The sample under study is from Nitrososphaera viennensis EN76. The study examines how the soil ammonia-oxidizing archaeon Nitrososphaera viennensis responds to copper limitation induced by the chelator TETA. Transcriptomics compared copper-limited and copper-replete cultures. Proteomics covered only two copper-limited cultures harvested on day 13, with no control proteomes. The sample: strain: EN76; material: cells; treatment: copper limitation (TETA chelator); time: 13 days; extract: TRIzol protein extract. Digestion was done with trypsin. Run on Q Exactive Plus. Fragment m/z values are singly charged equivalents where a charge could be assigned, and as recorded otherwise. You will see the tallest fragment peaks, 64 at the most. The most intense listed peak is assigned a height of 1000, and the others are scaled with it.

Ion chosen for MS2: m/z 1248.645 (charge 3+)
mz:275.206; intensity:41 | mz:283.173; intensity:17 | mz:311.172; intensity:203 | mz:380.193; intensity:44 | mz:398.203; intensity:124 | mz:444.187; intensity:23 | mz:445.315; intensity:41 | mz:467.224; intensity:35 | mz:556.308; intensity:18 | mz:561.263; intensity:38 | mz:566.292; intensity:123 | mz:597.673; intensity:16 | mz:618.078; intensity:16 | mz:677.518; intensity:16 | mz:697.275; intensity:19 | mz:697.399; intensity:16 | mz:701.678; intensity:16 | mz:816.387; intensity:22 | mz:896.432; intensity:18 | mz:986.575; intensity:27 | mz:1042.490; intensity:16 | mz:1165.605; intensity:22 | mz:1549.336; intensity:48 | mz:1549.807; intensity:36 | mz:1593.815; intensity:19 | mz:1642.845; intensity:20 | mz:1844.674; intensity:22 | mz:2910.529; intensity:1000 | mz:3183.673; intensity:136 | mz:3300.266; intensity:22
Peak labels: 275.206 is y2, 311.172 is internal-PNV, 398.203 is internal-PNVS, 444.187 is b4-H2O, 445.315 is y4, 561.263 is b5, 816.387 is b8-H2O, 986.575 is y9, 2910.529 is y26, 3183.673 is y29
Rank 1: SYPNVSSVPDQIDIVDVFRPSDDVLPVVMDAVKK
Probability: 0.60
Observed mass: 3742.913 Da